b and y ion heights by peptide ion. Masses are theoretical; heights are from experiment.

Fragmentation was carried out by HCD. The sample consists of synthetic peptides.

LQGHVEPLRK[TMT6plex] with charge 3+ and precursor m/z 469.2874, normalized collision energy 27
* 242.150 13.0 "b2"
* 299.171 2.0 "b3"
* 371.760 12.0 "y4²⁺"
* 376.276 1.0 "y1"
* 436.230 1.0 "b4"
* 436.282 7.0 "y5²⁺"
* 485.816 15.0 "y6²⁺"
* 535.299 1.0 "b5"
* 554.345 12.0 "y7²⁺"
* 582.856 100.0 "y8²⁺"
* 646.885 12.0 "y9²⁺"
* 664.341 2.0 "b6"

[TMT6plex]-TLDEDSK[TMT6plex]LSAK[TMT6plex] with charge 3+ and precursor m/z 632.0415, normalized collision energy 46
* 331.218 78.0 "b1"
* 376.276 64.0 "y1"
* 444.302 26.0 "b2"
* 447.313 38.0 "y2"
* 502.847 5.0 "y5²⁺"
* 534.345 75.0 "y3"
* 546.363 32.0 "y6²⁺"
* 559.329 100.0 "b3"
* 603.877 4.0 "y7²⁺"
* 624.348 10.0 "b7²⁺"
* 647.429 43.0 "y4"
* 668.398 8.0 "y8²⁺"
* 680.890 4.0 "b8²⁺"
* 688.371 20.0 "b4"
* 724.406 4.0 "b9²⁺"
* 725.911 3.0 "y9²⁺"
* 759.924 2.0 "b10²⁺"
* 782.453 3.0 "y10²⁺"
* 803.398 68.0 "b5"
* 890.430 15.0 "b6"
* 1247.688 2.0 "b7"

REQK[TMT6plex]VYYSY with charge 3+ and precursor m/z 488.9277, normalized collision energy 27
* 182.081 40.0 "y1"
* 269.113 31.0 "y2"
* 386.237 10.0 "b4²⁺"
* 432.177 4.0 "y3"
* 435.772 59.0 "b5²⁺"
* 517.303 100.0 "b6²⁺"
* 598.835 95.0 "b7²⁺"
* 642.351 83.0 "b8²⁺"
* 1033.599 4.0 "b6"

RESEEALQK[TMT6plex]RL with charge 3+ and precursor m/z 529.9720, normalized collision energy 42
* 132.102 8.0 "y1"
* 286.151 12.0 "b2"
* 288.203 6.0 "y2"
* 373.183 9.0 "b3"
* 387.263 8.0 "y4²⁺"
* 479.324 32.0 "y6²⁺"
* 502.226 43.0 "b4"
* 543.845 16.0 "y7²⁺"
* 608.367 13.0 "y8²⁺"
* 631.268 83.0 "b5"
* 651.883 49.0 "y9²⁺"
* 702.305 67.0 "b6"
* 716.404 100.0 "y10²⁺"
* 815.389 17.0 "b7"
* 943.448 14.0 "b8"

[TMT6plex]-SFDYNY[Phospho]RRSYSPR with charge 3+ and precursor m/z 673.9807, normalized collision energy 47
* 175.119 54.0 "y1"
* 272.172 42.0 "y2"
* 317.202 35.0 "b1"
* 359.204 18.0 "y3"
* 383.204 2.0 "y6²⁺"
* 464.271 20.0 "b2"
* 522.267 16.0 "y4"
* 579.298 100.0 "b3"
* 609.299 29.0 "y5"
* 628.271 3.0 "b7²⁺"
* 721.322 2.0 "y10²⁺"
* 742.361 11.0 "b4"
* 852.370 4.0 "y12²⁺"
* 856.404 11.0 "b5"
* 874.885 2.0 "b11²⁺"
* 1099.433 3.0 "b6"

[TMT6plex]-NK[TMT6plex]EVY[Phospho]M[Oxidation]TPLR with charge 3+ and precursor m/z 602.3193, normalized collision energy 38
* 175.119 100.0 "y1"
* 288.203 3.0 "y2"
* 344.213 18.0 "b1"
* 351.239 28.0 "b2²⁺"
* 385.256 62.0 "y3"
* 415.760 60.0 "b3²⁺"
* 465.295 51.0 "b4²⁺"
* 486.303 9.0 "y4"
* 586.810 42.0 "b5²⁺"
* 660.327 11.0 "b6²⁺"
* 710.851 10.0 "b7²⁺"
* 731.372 3.0 "y9²⁺"
* 815.919 12.0 "b9²⁺"
* 975.437 4.0 "y7"

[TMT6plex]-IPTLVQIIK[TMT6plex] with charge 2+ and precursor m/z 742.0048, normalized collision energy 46
* 343.254 100.0 "b1"
* 376.276 80.0 "y1"
* 440.307 5.0 "b2"
* 489.360 60.0 "y2"
* 541.355 21.0 "b3"
* 602.444 32.0 "y3"
* 654.439 22.0 "b4"
* 730.502 23.0 "y4"
* 753.507 14.0 "b5"
* 829.571 11.0 "y5"
* 881.566 12.0 "b6"
* 942.655 4.0 "y6"
* 994.650 2.0 "b7"
* 1043.703 2.0 "y7"
* 1140.755 7.0 "y8"

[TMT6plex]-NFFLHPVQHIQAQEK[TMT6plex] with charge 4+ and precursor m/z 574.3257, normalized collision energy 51
* 344.213 76.0 "b1"
* 376.276 37.0 "y1"
* 444.750 21.0 "b5²⁺"
* 491.282 100.0 "b2"
* 493.276 7.0 "b6²⁺"
* 505.318 22.0 "y2"
* 542.811 4.0 "b7²⁺"
* 606.840 3.0 "b8²⁺"
* 633.377 9.0 "y3"
* 638.350 94.0 "b3"
* 655.375 2.0 "y9²⁺"
* 704.414 11.0 "y4"
* 751.434 64.0 "b4"
* 832.473 4.0 "y5"
* 888.493 13.0 "b5"
* 945.557 2.0 "y6"

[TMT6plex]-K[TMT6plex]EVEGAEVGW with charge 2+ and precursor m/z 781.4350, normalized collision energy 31
* 205.097 4.0 "y1"
* 262.119 8.0 "y2"
* 361.187 1.0 "y3"
* 501.305 6.0 "b5²⁺"
* 536.824 16.0 "b6²⁺"
* 601.345 100.0 "b7²⁺"
* 650.879 40.0 "b8²⁺"
* 679.390 27.0 "b9²⁺"
* 716.471 2.0 "b2"
* 815.539 2.0 "b3"
* 944.582 3.0 "b4"
* 1001.603 2.0 "b5"
* 1072.640 4.0 "b6"
* 1201.683 11.0 "b7"
* 1300.751 3.0 "b8"
* 1357.773 2.0 "b9"

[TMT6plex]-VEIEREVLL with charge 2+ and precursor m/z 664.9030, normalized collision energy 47
* 132.102 7.0 "y1"
* 245.186 13.0 "y2"
* 329.239 46.0 "b1"
* 428.758 29.0 "b5²⁺"
* 458.281 100.0 "b2"
* 493.279 8.0 "b6²⁺"
* 542.814 3.0 "b7²⁺"
* 571.365 46.0 "b3"
* 599.356 3.0 "b8²⁺"
* 629.398 10.0 "y5"
* 700.408 30.0 "b4"
* 758.441 8.0 "y6"
* 871.525 7.0 "y7"
* 1000.567 4.0 "y8"

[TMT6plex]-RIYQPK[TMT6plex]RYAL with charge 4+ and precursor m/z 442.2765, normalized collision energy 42
* 132.102 42.0 "y1"
* 193.639 59.0 "b1²⁺"
* 203.139 17.0 "y2"
* 250.181 6.0 "b2²⁺"
* 331.713 33.0 "b3²⁺"
* 386.271 34.0 "b1"
* 395.742 94.0 "b4²⁺"
* 415.601 60.0 "b6³⁺"
* 440.284 7.0 "y5²⁺"
* 444.269 12.0 "b5²⁺"
* 460.945 6.0 "y9³⁺"
* 488.811 100.0 "y6²⁺"
* 522.303 18.0 "y4"
* 552.840 18.0 "y7²⁺"
* 622.898 15.0 "b6²⁺"
* 634.372 33.0 "y8²⁺"
* 662.419 22.0 "b3"
* 690.914 9.0 "y9²⁺"
* 790.477 10.0 "b4"